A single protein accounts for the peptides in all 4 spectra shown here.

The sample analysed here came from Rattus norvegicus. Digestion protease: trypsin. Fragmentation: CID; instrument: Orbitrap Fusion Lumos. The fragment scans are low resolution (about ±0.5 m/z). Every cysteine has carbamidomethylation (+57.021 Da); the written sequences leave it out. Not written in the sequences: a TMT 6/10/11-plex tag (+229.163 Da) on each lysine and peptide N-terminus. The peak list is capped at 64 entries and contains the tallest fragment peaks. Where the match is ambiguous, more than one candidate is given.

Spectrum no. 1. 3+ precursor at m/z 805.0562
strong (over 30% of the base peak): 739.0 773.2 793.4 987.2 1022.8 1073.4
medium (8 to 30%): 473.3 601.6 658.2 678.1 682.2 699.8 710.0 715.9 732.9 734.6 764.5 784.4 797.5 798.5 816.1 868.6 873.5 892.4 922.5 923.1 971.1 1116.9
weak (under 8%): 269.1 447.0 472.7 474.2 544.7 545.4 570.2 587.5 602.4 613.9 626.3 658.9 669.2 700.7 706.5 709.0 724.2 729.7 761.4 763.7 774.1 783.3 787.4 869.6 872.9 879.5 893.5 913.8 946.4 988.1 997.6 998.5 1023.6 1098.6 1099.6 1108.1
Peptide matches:
- NRWEEPGQQLYNVEATSY	confident
Fragment annotation:
mz,ion
269.1,y2
570.2,y5
613.9,b8++
678.1,b9++
734.6,b10++
783.3,y7
797.5,b4-H2O
798.5,b4-H2O isotope
816.1,b11++
872.9,b12++
922.5,b13++
946.4,y8
987.2,b14++
1022.8,b15++
1023.6,b6-H2O
1073.4,b16++
1098.6,b7
1099.6,b7 isotope
1116.9,b17++

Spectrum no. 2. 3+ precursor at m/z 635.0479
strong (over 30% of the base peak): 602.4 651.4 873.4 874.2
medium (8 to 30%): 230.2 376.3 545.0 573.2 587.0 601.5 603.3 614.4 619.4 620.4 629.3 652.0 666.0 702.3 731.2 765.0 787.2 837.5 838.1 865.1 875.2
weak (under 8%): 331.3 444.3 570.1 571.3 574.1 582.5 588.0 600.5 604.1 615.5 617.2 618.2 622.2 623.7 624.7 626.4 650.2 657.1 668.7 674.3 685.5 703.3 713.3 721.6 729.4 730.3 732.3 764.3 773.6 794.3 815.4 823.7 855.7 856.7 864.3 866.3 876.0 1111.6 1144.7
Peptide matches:
- TIEELKEPEK	confident
Fragment annotation:
mz,ion
331.3,b1
376.3,y1
444.3,b2
545.0,y5++
573.2,b3
574.1,b3 isotope
587.0,b6++
601.5,y6++
602.4,y3
603.3,y3 isotope
629.3,prec-H2O+++
651.4,b7++
666.0,y7++
702.3,b4
703.3,b4 isotope
713.3,y4-H2O
730.3,y8++
731.2,y4
732.3,y4 isotope
764.3,b9++
787.2,y9++
815.4,b5

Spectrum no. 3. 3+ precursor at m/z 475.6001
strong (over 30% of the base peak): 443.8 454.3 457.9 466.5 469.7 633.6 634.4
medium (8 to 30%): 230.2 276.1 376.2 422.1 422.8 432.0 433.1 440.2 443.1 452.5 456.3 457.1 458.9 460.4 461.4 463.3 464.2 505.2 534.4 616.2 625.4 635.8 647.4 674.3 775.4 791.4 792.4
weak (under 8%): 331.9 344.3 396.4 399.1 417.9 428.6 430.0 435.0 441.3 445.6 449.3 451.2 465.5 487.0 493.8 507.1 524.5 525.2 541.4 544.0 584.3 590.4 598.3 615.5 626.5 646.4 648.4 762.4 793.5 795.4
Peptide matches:
- NYREQEK	confident
Fragment annotation:
mz,ion
344.3,b1
376.2,y1
469.7,prec-H2O+++
505.2,y2
507.1,b2
525.2,b6++
541.4,y6++
633.6,y3
762.4,y4
792.4,b4
793.5,b4 isotope

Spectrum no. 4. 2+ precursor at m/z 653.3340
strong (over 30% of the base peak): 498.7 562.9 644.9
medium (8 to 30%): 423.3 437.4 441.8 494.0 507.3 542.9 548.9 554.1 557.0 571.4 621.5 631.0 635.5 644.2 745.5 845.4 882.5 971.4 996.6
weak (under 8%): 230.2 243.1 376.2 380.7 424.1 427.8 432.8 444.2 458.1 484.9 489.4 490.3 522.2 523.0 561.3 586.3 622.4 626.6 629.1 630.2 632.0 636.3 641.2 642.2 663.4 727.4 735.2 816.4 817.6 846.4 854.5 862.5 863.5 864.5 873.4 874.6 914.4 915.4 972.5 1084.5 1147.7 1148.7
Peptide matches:
- DILSSHNQY	confident
Fragment annotation:
mz,ion
424.1,y3
441.8,b6++
498.7,b7++
561.3,y4
562.9,b8++
571.4,b3
644.2,prec-H2O++
727.4,b5-H2O
735.2,y6
745.5,b5
864.5,b6-H2O
882.5,b6
996.6,b7

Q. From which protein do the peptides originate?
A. Complement C3 (C3, P01026).